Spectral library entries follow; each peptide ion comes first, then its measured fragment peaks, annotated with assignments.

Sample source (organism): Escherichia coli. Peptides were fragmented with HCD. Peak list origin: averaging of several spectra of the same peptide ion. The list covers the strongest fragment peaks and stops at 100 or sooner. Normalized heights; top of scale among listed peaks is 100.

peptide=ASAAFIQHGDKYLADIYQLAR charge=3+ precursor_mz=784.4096
[167.083, 12],[175.120, 23] [y1],[185.093, 12],[187.145, 47],[199.182, 6],[212.105, 58] [b3-H2O],[213.161, 7],[215.141, 44]
[217.136, 12],[219.114, 6] [int AF],[226.120, 6],[230.115, 39] [b3],[233.166, 7],[235.145, 8],[244.131, 37] [int DK],[246.158, 9] [y2]
[249.161, 8],[263.141, 7],[273.158, 11] [a4],[290.153, 7] [int AAF],[292.132, 8] [int YQ],[301.153, 28] [b4],[314.174, 8],[328.225, 8]
[359.173, 7],[359.243, 8] [y3],[377.184, 7] [int SAAF],[420.226, 8] [a5],[430.212, 9] [b5-H2O],[431.275, 7],[448.222, 14] [b5],[487.302, 16] [y4]
[560.319, 7],[561.311, 6] [b6],[566.280, 6],[587.320, 8],[631.325, 10],[636.314, 8] [b12-H2O 2+],[645.322, 14] [b12 2+],[650.367, 56] [y5]
[653.348, 7],[656.365, 12],[666.339, 8],[666.840, 9],[679.362, 7],[689.362, 9] [b7],[701.864, 7] [b13 2+],[714.362, 6]
[722.884, 8],[723.386, 10],[732.383, 6],[763.453, 44] [y6],[773.401, 15],[774.401, 19],[790.414, 8],[794.895, 8] [b15 2+]
[810.405, 13],[813.499, 7],[817.427, 10],[824.410, 6],[825.411, 7],[826.426, 13] [b8],[831.939, 36] [y14 2+],[864.454, 17]
[870.477, 6],[877.446, 17],[878.476, 69] [y7],[886.963, 14] [y15-H2O 2+],[887.461, 33] [y15-NH3 2+],[895.967, 10] [y15 2+],[948.481, 25],[949.514, 100] [y8]
[952.514, 29] [y16 2+],[972.495, 7],[990.502, 6],[998.476, 11] [b10],[1026.047, 41] [y17 2+],[1029.020, 6],[1047.550, 27],[1060.550, 12]
[1061.560, 43] [y18 2+],[1062.593, 65] [y9],[1079.544, 8],[1097.086, 21] [y19 2+],[1102.574, 8],[1123.063, 9],[1126.572, 9] [b11],[1140.598, 7] [y20 2+]
[1160.636, 15],[1166.585, 11],[1215.109, 12],[1225.666, 25] [y10],[1259.119, 7],[1307.705, 14],[1353.765, 9] [y11],[1525.811, 15] [y13]
[1662.867, 6] [y14],[1727.887, 6]
P(correct): 99%